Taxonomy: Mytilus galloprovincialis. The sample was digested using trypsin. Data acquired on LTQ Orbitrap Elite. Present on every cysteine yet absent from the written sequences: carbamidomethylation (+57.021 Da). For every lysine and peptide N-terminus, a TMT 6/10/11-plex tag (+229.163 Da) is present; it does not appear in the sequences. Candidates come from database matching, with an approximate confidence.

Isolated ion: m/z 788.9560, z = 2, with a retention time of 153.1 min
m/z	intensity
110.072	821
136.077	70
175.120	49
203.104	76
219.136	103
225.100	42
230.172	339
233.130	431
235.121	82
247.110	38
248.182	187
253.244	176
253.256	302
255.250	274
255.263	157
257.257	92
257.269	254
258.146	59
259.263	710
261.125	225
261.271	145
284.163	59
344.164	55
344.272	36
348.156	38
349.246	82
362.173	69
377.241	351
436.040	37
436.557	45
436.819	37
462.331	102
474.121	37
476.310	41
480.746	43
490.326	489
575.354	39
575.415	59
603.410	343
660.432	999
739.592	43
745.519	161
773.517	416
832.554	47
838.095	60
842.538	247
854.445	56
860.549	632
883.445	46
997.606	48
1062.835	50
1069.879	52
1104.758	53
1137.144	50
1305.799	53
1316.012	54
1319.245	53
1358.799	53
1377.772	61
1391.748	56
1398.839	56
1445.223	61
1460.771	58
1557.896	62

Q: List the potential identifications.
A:
  FLLGISHPYTTV	high

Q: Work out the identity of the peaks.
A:
| m/z | ion |
|---|---|
| 110.07 | immonium H |
| 136.08 | immonium Y |
| 203.10 | int TT |
| 219.14 | y2 |
| 225.10 | int SH |
| 230.17 | cleaved tag |
| 233.13 | int PY-CO |
| 235.12 | int HP |
| 258.15 | int GIS |
| 261.13 | int PY |
| 344.16 | int PYT-H2O |
| 349.25 | a1 |
| 362.17 | int PYT |
| 377.24 | b1 |
| 462.33 | a2 |
| 490.33 | b2 |
| 575.42 | a3 |
| 603.41 | b3 |
| 660.43 | b4 |
| 745.52 | a5 |
| 773.52 | b5 |
| 832.55 | a6 |
| 842.54 | b6-H2O |
| 860.55 | b6 |
| 997.61 | b7 |

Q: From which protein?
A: VWFD domain-containing protein (MGAL_10B092382A, A0A8B6HNF8), residues 2098 to 2109; it is shared, with other genes numbering 2.

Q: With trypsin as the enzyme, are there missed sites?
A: Missed sites: 0.